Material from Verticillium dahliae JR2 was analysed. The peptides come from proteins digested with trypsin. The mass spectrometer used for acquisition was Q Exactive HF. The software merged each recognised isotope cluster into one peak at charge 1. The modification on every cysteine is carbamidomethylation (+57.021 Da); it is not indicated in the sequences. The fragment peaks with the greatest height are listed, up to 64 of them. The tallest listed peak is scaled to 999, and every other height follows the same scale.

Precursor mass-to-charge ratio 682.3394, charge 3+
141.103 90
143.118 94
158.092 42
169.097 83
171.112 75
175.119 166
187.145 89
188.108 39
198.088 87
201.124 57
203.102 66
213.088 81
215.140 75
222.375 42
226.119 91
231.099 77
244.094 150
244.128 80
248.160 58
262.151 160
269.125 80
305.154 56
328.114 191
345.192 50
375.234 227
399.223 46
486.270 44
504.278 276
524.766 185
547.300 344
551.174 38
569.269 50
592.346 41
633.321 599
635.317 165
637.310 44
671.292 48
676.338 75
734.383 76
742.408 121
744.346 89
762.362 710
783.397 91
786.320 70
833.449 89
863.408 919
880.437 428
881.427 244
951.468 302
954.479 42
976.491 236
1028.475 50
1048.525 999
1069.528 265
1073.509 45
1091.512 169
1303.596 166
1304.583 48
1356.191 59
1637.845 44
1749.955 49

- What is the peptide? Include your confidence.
  LGIDKTNPDDLTEEEISR
ID confidence: 99%

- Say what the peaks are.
  y7: 863.408
y6: 762.362
y5: 633.321
y4: 504.278
b10: 1069.528
y8: 976.491
y3: 375.234
int PDD: 328.114
y9: 1091.512
y11: 1303.596
y1: 175.119
y2: 262.151
b7: 742.408
a2: 143.118
y6-H2O: 744.346
int LT-CO: 187.145
int PD: 213.088
y4-NH3^2: 244.128
int TE: 231.099
int LT: 215.140
precursor-H2O^3: 676.338
b2: 171.112
int TE-CO: 203.102
int IS: 201.124
b4: 399.223
y9-H2O: 1073.509
y4-H2O: 486.270
b9: 954.479
y1-NH3: 158.092

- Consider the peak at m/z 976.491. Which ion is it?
  m/z: 976.491 | Ion: y8 | Description: the last 8 residues (LTEEEISR), charge 1+

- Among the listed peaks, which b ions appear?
  b2, b4, b7, b9 and b10.

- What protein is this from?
  C-1-tetrahydrofolate synthase, cytoplasmic (VDGE_01520, A0A444RVC0), residues 581 to 598; it is shared, with other genes numbering 1.